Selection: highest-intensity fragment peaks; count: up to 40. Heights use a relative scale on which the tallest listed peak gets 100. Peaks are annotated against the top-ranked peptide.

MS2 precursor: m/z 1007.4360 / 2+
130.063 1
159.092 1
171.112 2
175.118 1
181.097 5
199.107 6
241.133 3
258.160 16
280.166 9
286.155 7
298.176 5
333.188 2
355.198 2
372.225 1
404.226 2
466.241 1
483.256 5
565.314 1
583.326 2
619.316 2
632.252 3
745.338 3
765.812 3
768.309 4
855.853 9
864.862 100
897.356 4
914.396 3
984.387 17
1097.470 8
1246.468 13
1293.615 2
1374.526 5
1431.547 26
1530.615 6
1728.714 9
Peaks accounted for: 159.092 imm. W, 171.112 internal-PT-CO, 175.118 y1, 181.097 internal-PT-H2O, 199.107 internal-PT, 258.160 a2, 280.166 internal-VPT-H2O, 286.155 b2, 298.176 internal-VPT, 333.188 y3, 355.198 internal-PTVG, 404.226 y4, 466.241 b4-H2O, 483.256 internal-PTVGQ, 565.314 b5-H2O, 583.326 b5, 619.316 y6, 632.252 internal-PTVGQC(mmts), 765.812 y14²⁺, 768.309 y7, 855.853 y16-H2O²⁺, 864.862 y16²⁺, 897.356 y8, 914.396 y17²⁺, 984.387 y9, 1097.470 y10, 1246.468 y11, 1374.526 y12, 1431.547 y13, 1530.615 y14, 1728.714 y16
Possible sequences: {"WVPTVGQC(mmts)ISEC(mmts)SQASAR": "very strong"}
Mods: methylthio (MMTS) blocking on C8 and methylthio (MMTS) blocking on C12
Calculated monoisotopic mass: 2012.8577 Da
Mass error: -0.1 ppm
Share of listed intensity explained: 96%
Bonds covered: 14 of 17
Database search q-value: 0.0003
Organism: Heligmosomoides polygyrus
Measured neutral mass: 2012.857 Da
Residues the ladder does not order: P3-T4, S13-Q14, S16-A17

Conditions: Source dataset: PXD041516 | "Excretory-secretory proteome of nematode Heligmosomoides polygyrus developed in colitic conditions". Origin (species): Heligmosomoides polygyrus bakeri. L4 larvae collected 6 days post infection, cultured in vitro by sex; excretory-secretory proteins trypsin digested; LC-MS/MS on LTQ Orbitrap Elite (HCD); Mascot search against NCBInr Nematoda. Sample conditions: material: excretory-secretory products; time: L4 stage (6 days post infection). enzyme=trypsin. Instrument: LTQ Orbitrap Elite.